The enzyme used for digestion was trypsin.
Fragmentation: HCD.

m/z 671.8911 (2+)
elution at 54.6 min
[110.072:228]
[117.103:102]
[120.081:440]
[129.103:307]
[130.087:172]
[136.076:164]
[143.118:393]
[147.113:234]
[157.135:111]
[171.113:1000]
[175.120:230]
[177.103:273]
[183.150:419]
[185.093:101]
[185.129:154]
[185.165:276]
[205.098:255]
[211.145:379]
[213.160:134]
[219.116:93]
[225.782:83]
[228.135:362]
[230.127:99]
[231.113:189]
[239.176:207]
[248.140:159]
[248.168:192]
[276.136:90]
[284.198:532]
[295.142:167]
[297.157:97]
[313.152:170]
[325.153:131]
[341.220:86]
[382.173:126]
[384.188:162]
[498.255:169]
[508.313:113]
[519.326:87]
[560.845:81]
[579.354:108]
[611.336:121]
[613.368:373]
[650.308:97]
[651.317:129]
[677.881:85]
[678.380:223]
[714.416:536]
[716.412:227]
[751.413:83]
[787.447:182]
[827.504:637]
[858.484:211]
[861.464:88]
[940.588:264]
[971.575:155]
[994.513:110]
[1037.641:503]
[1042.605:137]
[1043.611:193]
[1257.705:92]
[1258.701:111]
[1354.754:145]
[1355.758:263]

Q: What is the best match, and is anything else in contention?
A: GFTPLITPEIVR [secure]

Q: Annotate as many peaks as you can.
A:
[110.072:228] ?
[117.103:102] ?
[120.081:440] immonium F
[129.103:307] ?
[130.087:172] ?
[136.076:164] ?
[143.118:393] ?
[147.113:234] ?
[157.135:111] ?
[171.113:1000] ?
[175.120:230] y1
[177.103:273] a2
[183.150:419] ?
[185.093:101] ?
[185.129:154] ?
[185.165:276] ?
[205.098:255] b2
[211.145:379] ?
[213.160:134] ?
[219.116:93] ?
[225.782:83] ?
[228.135:362] ?
[230.127:99] ?
[231.113:189] ?
[239.176:207] ?
[248.140:159] ?
[248.168:192] ?
[276.136:90] ?
[284.198:532] ?
[295.142:167] ?
[297.157:97] ?
[313.152:170] ?
[325.153:131] ?
[341.220:86] ?
[382.173:126] ?
[384.188:162] ?
[498.255:169] ?
[508.313:113] ?
[519.326:87] y9++
[560.845:81] y10-H2O++
[579.354:108] ?
[611.336:121] ?
[613.368:373] y5
[650.308:97] ?
[651.317:129] ?
[677.881:85] ?
[678.380:223] ?
[714.416:536] y6
[716.412:227] ?
[751.413:83] ?
[787.447:182] ?
[827.504:637] y7
[858.484:211] ?
[861.464:88] ?
[940.588:264] y8
[971.575:155] ?
[994.513:110] ?
[1037.641:503] y9
[1042.605:137] ?
[1043.611:193] ?
[1257.705:92] ?
[1258.701:111] ?
[1354.754:145] ?
[1355.758:263] ?
Apparently also in the isolation window: VALVQFPSQALAAHAFITK [z=3] - y1 147.113, b2 171.113, b3 284.198, y4 508.313, y5 579.354, y6 716.412, y7 787.447, y8 858.484, y9 971.575, y10 1042.605, y12 1257.705, y13 1354.754